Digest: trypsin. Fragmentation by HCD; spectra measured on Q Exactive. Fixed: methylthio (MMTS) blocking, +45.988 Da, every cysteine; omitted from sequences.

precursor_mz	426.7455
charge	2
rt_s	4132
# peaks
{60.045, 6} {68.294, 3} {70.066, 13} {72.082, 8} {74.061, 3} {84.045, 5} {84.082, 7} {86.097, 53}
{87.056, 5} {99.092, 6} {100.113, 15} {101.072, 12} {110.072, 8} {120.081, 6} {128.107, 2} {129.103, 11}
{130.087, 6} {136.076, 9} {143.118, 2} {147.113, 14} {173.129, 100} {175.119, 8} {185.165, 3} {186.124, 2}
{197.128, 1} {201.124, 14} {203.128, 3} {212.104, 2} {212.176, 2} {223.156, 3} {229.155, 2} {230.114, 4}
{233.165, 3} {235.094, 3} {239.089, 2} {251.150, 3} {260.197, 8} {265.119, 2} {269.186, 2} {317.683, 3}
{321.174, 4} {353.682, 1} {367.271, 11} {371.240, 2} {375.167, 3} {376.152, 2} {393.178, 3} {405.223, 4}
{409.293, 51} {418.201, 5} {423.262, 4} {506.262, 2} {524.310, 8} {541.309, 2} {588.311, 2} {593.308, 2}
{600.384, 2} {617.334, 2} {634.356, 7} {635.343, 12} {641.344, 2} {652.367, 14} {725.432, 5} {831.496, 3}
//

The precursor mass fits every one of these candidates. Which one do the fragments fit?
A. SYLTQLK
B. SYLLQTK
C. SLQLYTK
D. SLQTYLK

D

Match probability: 0.99
Peak labels:
  60.045 a1
  74.061 Imm-T
  84.045 Imm-Q-NH3
  84.082 Imm-K-NH3
  86.097 Imm-L/I
  101.072 Imm-Q
  129.103 y1-H2O
  130.087 y1-NH3
  136.076 Imm-Y
  147.113 y1
  173.129 a2
  201.124 b2
  212.104 internal QT-H2O
  230.114 internal QT
  260.197 y2
  265.119 internal TY
  317.683 y5-H2O(2+)
  375.167 internal QTY-H2O
  393.178 internal QTY
  423.262 y3
  506.262 internal LQTY
  524.310 y4
  634.356 y5-H2O
  635.343 y5-NH3
  652.367 y5